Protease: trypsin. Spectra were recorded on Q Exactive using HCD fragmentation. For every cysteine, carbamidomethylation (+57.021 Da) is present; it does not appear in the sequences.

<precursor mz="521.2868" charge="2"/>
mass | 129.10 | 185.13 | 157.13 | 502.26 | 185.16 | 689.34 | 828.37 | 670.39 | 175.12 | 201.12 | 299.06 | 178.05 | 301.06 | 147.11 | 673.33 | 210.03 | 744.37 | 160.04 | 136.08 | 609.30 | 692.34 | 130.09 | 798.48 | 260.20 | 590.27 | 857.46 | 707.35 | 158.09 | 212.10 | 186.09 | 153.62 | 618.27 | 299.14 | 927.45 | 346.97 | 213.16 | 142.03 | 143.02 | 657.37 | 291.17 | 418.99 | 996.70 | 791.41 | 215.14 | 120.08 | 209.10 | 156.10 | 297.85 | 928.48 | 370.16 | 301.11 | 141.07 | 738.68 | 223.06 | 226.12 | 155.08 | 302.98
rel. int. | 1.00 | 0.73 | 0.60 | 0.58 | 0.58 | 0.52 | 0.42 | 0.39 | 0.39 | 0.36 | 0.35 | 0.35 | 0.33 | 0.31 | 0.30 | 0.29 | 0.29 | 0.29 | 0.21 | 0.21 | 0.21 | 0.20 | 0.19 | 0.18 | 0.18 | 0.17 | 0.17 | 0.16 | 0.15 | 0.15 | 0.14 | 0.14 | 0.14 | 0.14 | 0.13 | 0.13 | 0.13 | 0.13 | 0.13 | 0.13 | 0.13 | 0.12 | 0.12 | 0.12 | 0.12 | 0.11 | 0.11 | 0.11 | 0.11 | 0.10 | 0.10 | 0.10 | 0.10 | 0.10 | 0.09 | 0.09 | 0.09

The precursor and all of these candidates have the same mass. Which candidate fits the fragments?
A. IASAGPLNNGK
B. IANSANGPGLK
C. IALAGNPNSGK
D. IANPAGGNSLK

Best fit: C
How many b and y ions match? 4 for A, 5 for B, 7 for C and 5 for D.

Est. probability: 99%
Peaks accounted for: 129.10 [y1-H2O]; 130.09 [y1-NH3]; 147.11 [y1]; 157.13 [a2]; 185.13 [b2]; 291.17 [y3]; 299.14 [internal PNS]; 502.26 [y5]; 673.33 [y7]; 744.37 [y8]; 928.48 [y10]